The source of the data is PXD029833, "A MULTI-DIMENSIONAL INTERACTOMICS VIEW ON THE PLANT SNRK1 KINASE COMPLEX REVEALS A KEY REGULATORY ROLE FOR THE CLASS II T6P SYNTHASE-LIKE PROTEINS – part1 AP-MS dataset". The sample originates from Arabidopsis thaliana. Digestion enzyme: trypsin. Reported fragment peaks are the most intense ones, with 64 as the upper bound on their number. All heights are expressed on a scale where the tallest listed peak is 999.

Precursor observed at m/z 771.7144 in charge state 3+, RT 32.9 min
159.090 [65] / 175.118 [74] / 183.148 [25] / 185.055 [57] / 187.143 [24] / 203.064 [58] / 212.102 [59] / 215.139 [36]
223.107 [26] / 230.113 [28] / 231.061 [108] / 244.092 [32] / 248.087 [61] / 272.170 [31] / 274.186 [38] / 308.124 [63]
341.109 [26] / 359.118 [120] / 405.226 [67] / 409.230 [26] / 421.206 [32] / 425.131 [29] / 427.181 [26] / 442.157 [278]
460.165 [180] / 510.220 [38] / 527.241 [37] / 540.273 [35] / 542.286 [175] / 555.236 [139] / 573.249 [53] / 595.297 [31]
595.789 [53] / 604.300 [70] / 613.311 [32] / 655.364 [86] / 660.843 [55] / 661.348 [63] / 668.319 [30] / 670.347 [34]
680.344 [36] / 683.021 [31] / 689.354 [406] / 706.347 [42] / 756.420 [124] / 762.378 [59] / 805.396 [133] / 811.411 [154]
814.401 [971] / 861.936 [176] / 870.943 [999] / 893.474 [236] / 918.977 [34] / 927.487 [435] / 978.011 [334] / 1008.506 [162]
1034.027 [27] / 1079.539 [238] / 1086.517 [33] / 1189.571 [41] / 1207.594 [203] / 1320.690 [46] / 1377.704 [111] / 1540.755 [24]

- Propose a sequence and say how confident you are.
  DDQTLLSYGLQADHTIHMVR - secure, 99%

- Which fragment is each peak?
  y(15)++ at 870.943 | y(14)++ at 814.401 | y(16)++ at 927.487 | y(12)++ at 689.354 | y(17)++ at 978.011 | b(4)-H2O+ at 442.157 | y(9)+ at 1079.539 | y(7)+ at 893.474 | y(10)+ at 1207.594 | b(4)+ at 460.165 | y(15)-H2O++ at 861.936 | y(4)+ at 542.286 | y(8)+ at 1008.506 | b(5)-H2O+ at 555.236 | y(14)-H2O++ at 805.396 | y(6)+ at 756.420 | b(3)+ at 359.118 | y(12)+ at 1377.704 | b(2)+ at 231.061 | y(5)+ at 655.364 | y(1)+ at 175.118 | y(10)++ at 604.300 | y(3)+ at 405.226 | y(11)++ M+1 at 661.348 | internal SYG at 308.124 | internal QT-H2O at 212.102 | y(13)-NH3++ at 762.378 | a(2)+ at 203.064 | y(11)++ at 660.843 | b(5)+ at 573.249 | y(10)-NH3++ at 595.789 | y(11)+ at 1320.690 | y(2)+ at 274.186 | internal TL at 215.139 | y(12)-H2O++ at 680.344 | y(9)++ at 540.273 | y(16)-NH3++ at 918.977 | internal LSYG at 421.206 | internal DQ at 244.092 | y(10)-H2O++ at 595.297 | b(6)-H2O+ at 668.319 | internal QT at 230.113 | b(3)-H2O+ at 341.109 | internal TL-CO at 187.143 | y(13)+ at 1540.755

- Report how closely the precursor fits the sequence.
  Compared with the calculated m/z (771.7146), the error amounts to -0.2 ppm.

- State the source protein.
  Ubiquitin domain-containing protein DSK2b (DSK2B, Q9SII8), residues 69 to 88 (shared; other genes: 2).